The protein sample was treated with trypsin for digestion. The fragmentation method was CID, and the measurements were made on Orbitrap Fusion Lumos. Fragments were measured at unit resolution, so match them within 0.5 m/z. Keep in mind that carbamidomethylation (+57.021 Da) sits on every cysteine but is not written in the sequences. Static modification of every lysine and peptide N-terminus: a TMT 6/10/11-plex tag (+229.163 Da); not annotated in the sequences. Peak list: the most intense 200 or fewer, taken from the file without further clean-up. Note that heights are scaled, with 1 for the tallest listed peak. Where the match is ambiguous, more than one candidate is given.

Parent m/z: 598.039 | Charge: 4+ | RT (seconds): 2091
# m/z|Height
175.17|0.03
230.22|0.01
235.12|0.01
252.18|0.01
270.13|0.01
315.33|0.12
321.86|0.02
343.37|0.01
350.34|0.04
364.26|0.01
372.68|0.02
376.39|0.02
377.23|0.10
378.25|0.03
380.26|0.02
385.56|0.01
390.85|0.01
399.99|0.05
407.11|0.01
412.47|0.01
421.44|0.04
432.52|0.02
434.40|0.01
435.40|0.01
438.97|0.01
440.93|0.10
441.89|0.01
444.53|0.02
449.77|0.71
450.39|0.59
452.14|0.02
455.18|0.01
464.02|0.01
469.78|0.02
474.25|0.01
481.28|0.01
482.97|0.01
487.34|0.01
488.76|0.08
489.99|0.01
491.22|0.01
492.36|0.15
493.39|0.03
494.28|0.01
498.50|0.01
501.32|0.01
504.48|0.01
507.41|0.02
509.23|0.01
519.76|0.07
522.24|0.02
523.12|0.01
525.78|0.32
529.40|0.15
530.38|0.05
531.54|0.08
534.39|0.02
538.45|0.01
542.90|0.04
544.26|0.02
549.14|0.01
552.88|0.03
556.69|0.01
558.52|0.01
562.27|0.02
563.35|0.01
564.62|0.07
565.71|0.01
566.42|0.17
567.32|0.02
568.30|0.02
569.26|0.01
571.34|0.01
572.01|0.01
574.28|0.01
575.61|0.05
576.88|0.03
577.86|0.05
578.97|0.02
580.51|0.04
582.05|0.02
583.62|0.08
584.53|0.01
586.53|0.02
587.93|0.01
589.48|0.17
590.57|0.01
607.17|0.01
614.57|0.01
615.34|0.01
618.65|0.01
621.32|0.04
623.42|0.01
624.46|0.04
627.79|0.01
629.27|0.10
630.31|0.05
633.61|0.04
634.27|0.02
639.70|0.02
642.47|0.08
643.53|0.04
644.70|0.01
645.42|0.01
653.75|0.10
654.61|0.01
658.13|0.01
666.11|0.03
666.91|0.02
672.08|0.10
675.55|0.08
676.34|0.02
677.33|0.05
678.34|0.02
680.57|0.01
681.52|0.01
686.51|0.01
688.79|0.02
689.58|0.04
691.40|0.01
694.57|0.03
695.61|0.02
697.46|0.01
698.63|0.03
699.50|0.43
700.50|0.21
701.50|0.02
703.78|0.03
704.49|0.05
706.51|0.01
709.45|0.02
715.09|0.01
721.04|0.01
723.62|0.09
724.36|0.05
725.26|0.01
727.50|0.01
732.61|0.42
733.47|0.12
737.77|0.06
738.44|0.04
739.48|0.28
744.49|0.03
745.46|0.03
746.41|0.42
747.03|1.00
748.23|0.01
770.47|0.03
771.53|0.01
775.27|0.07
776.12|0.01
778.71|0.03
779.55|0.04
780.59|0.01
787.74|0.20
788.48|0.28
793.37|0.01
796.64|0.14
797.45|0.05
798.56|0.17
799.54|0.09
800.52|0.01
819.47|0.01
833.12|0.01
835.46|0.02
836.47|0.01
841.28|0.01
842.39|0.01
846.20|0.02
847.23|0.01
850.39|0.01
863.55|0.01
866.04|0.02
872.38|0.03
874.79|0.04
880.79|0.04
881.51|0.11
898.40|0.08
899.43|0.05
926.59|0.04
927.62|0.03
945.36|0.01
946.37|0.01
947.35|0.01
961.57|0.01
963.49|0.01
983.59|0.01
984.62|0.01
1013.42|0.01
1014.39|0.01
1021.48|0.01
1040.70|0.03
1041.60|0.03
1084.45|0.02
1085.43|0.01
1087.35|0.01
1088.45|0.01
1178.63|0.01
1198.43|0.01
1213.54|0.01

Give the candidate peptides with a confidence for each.
LGELGVQGGHQADGPDHDSDR (prob. 99%)

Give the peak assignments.
* 175.17 = y1
* 377.23 = y3
* 492.36 = y4
* 629.27 = y5
* 744.49 = y6
* 898.40 = y8
* 449.77 = y8²⁺
* 1084.45 = y10
* 542.90 = y10²⁺
* 675.55 = y12²⁺
* 732.61 = y14²⁺
* 796.64 = y15²⁺
* 529.40 = b3
* 642.47 = b4
* 699.50 = b5
* 798.56 = b6
* 926.59 = b7
* 1040.70 = b9
* 589.48 = b10²⁺
* 653.75 = b11²⁺
* 746.41 = b13²⁺
* 672.08 = b18³⁺
* 624.46 = b4-H2O
* 315.33 = a1 or y5²⁺
* 378.25 = y3 iso1
* 493.39 = y4 iso1
* 530.38 = b3 iso1
* 630.31 = y5 iso1
* 643.53 = b4 iso1
* 700.50 = b5 iso1
* 799.54 = b6 iso1
* 899.43 = y8 iso1
* 927.62 = b7 iso1
* 1085.43 = y10 iso1

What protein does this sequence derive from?
Microtubule cross-linking factor 1 (MTCL1, Q9Y4B5), residues 1076 to 1096.

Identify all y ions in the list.
y1, y3, y4, y5, y6, y8, y10, y12, y14 and y15.

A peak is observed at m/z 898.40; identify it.
The m/z 898.40 peak is y8, meaning the last 8 residues (GPDHDSDR), charge 1+.